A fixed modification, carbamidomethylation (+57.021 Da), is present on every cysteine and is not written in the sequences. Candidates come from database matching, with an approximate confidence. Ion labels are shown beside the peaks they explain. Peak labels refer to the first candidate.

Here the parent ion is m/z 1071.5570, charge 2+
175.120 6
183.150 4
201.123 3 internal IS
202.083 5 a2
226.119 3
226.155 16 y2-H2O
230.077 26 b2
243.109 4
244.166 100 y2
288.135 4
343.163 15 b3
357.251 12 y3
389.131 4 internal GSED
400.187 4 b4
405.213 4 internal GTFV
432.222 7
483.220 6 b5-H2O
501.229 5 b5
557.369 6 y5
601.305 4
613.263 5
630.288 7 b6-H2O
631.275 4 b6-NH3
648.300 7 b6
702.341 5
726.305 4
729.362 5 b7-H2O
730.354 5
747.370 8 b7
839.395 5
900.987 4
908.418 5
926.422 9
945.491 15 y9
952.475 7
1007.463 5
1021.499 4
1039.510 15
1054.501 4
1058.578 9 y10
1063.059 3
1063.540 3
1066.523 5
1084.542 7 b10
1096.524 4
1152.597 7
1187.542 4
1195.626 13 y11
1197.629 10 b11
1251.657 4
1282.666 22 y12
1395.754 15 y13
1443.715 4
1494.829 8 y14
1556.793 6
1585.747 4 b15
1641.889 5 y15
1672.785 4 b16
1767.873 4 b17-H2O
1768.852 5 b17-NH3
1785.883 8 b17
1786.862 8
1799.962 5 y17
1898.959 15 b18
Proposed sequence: NDIGTFVISHIGSEDSLLPK (99%)
Formula: C95H152N24O32 | Mass error: -0.5 ppm | Bond coverage: 14 of 19 | Precursor neutral mass: 2141.099 Da

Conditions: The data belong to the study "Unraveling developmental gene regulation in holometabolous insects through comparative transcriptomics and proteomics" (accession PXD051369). The sample is from Bombyx mori. Conditions of this sample: material: whole animal; time: egg, freshly laid (white); stage: egg. Digestion was done with trypsin. Fragmentation by HCD; spectra measured on Orbitrap Exploris 480.